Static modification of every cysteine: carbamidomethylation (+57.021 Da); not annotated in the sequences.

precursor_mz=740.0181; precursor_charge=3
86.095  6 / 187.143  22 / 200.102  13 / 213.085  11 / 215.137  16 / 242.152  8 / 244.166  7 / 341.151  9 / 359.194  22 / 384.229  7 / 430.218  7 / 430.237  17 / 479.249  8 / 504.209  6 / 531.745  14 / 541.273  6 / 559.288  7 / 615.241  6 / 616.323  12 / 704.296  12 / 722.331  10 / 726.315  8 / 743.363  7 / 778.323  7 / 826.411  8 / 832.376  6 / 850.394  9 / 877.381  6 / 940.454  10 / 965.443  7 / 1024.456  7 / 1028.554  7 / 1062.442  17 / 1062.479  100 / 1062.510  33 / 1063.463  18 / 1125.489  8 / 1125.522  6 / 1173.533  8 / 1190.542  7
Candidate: TLAQAMLNNAQPDQYEAPDK
Chance of being right: 0.90
Alternative assignments: -
Elemental formula: C94H148N26O34S; Monoisotopic mass: 2217.0372 Da; Bonds covered: 8 of 19; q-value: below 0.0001; Neutral mass: 2217.032 Da; Stretches of unproven order: T1-L2, A3-M6, L7-A10, P12-D13, Y15-E16, P18-K20
Peak assignments:
ion	m/z
immonium L/I	86.10
a2	187.14
AQ internal	200.10
b2	215.14
y3	359.19
y4	430.24
PDQY internal	504.21
y9^2	531.75
b6	616.32
PDQYEA internal	704.30
y6	722.33
b8-NH3	826.41
y7-H2O	832.38
y7	850.39
b9-NH3	940.45
y9	1062.48
y10	1190.54

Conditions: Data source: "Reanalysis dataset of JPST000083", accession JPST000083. Sample origin: Homo sapiens. Recorded for this sample: strain: 414C2 induced pluripotent stem cell line; material: cells. The protein sample was treated with trypsin for digestion. Recorded on TripleTOF 5600.